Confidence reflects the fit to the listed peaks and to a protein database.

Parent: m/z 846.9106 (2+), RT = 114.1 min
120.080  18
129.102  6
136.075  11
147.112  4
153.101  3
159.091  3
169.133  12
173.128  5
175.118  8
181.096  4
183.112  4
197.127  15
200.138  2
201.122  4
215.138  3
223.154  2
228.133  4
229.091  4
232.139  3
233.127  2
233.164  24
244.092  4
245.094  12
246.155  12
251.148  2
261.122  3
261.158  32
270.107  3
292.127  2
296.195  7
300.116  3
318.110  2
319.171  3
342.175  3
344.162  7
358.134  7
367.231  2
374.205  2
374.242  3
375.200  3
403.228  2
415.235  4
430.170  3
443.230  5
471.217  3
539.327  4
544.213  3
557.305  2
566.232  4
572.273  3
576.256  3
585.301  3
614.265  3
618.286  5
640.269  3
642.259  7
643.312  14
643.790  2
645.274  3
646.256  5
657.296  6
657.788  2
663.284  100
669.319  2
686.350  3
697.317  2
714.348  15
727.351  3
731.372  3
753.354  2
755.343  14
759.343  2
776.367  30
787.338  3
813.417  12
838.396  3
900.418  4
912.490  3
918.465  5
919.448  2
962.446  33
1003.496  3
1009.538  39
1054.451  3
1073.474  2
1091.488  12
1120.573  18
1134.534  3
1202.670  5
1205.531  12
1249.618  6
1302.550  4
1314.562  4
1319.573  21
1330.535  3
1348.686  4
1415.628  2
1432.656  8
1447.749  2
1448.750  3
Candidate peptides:
  IFINNEWLPSC(+57.02)SGR (high, 99%)
Intensity explained: 54%
Backbone bonds with an ion: 11 of 13
Measured neutral mass: 1691.807 Da
Peak annotations:
mz,ion
120.080,immonium F
159.091,immonium W
175.118,y1
200.138,internal-IN-CO
228.133,internal-IN
229.091,internal-NN
232.139,y2
233.164,a2
244.092,internal-NE
261.158,b2
319.171,y3
342.175,internal-INN
358.134,internal-NNE
374.242,b3
375.200,internal-FIN
430.170,internal-NEW
471.217,internal-INNE
544.213,internal-NNEW
566.232,y5
585.301,b5-NH3
645.274,y6-H2O
646.256,y6-NH3
663.284,y6
714.348,b6-NH3
731.372,b6
759.343,y7-NH3
776.367,y7
838.396,p-NH3++
900.418,b7-NH3
962.446,y8
1073.474,y9-H2O
1091.488,y9
1205.531,y10
1302.550,y11-NH3
1319.573,y11
1415.628,y12-NH3
1432.656,y12
Likely interfering peptide: FNDQHIPDSPYLVPVVAPANDAR [z=3] - y2 246.155, b5 642.259, y6 643.312, b6 755.343, y8 813.417, y9 912.490, y10 1009.538, b9 1054.451, b11 1314.562

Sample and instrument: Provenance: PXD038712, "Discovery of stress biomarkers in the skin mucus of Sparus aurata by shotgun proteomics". The analysed material came from Sparus aurata. Experimental condition: material: skin mucus; treatment: hypoxia. Proteins were cut into peptides with trypsin. Instrument: Q Exactive.